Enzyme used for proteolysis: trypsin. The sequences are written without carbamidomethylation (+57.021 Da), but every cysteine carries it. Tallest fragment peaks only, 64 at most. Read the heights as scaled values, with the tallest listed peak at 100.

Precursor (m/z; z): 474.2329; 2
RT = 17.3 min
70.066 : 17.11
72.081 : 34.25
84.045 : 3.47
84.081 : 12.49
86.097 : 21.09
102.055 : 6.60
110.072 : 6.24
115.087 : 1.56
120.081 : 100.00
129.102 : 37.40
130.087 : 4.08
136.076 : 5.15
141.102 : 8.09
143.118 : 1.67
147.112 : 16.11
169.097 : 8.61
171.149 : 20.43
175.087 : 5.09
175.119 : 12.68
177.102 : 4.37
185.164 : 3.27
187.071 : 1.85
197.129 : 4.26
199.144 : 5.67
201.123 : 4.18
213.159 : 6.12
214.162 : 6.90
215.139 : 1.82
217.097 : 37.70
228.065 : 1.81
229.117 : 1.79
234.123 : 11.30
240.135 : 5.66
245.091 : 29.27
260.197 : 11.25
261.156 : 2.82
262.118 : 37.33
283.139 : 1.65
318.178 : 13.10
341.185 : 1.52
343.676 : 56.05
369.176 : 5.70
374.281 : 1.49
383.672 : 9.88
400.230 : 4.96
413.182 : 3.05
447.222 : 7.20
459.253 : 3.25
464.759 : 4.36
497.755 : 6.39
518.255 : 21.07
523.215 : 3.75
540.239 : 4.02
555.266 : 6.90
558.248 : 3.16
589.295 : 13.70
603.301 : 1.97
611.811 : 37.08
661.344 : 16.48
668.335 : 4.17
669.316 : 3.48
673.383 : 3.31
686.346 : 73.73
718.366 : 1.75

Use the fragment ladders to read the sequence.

The precursor is at m/z 474.2329, its charge is 2+, and its neutral mass is 946.451 Da.

We read the y series from the C-terminus, starting from water plus a proton (19.018):
y1 147.112: +128.094 = K
y2 261.156: +114.044 = N
y3 318.178: +57.022 = G
y4 447.222: +129.044 = E
y5 518.255: +71.033 = A
y6 589.295: +71.040 = A
y7 686.346: +97.051 = P
Between the last y ion and the whole peptide (MH+): 261.11 = maybe F + N; order not shown

Combined: [gap 261.11]PAAEGNK. These steps give only the mass of each gap.

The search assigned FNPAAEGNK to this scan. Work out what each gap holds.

The gap of 261.11 is FN, calculated 261.111.
Its calculated mass is 946.451 Da, and the precursor gives 946.451.

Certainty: 99%
What each peak is: 120.081: immonium F, 686.346: y7, 343.676: y7^2, 129.102: y1-18, 262.118: b2, 245.091: b2-17, 518.255: y5, 70.066: immonium P, 147.112: y1, 589.295: y6, 318.178: y3, 84.081: immonium K-17, 234.123: a2, 169.097: internal PA, 141.102: internal PA-28, 447.222: y4, 102.055: immonium E, 369.176: internal PAAE, 240.135: internal PAA, 668.335: y7-18, 130.087: y1-17, 540.239: internal PAAEGN, 669.316: y7-17, 84.045: immonium E-18, 413.182: b4-17, 261.156: y2, 187.071: internal EG, 283.139: internal NPA